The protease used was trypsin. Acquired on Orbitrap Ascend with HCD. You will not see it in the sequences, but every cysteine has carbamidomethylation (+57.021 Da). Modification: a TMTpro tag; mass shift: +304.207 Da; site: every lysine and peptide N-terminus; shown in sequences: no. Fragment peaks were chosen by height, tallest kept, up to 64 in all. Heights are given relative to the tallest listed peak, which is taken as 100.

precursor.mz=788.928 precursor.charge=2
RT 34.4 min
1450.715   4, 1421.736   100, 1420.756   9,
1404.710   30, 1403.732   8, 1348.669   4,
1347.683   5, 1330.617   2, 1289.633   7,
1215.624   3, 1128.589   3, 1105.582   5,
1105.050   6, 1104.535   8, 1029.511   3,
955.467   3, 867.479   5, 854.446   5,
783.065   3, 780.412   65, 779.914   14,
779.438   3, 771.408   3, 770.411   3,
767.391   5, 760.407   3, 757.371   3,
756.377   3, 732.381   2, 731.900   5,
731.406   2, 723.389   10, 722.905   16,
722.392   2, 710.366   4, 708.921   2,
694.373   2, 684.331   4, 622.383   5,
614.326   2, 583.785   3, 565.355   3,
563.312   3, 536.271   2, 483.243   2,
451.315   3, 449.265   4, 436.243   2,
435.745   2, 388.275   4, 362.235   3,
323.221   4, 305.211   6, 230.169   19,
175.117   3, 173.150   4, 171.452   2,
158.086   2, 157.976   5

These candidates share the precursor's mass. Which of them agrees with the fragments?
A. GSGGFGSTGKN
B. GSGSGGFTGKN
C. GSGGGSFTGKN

Answer: A (GSGGFGSTGKN).

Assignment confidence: very high
Peak assignments:
- 565.36: y_2
- 622.38: y_3
- 867.48: y_6
- 1128.59: y_9
- 1215.62: y_10
- 362.24: b_1
- 449.27: b_2
- 563.31: b_4
- 710.37: b_5
- 767.39: b_6
- 854.45: b_7
- 955.47: b_8
- 722.91: b_10^2+
- 779.91: p-H2O^2+
- 780.41: p-NH3^2+
- 305.21: whole tag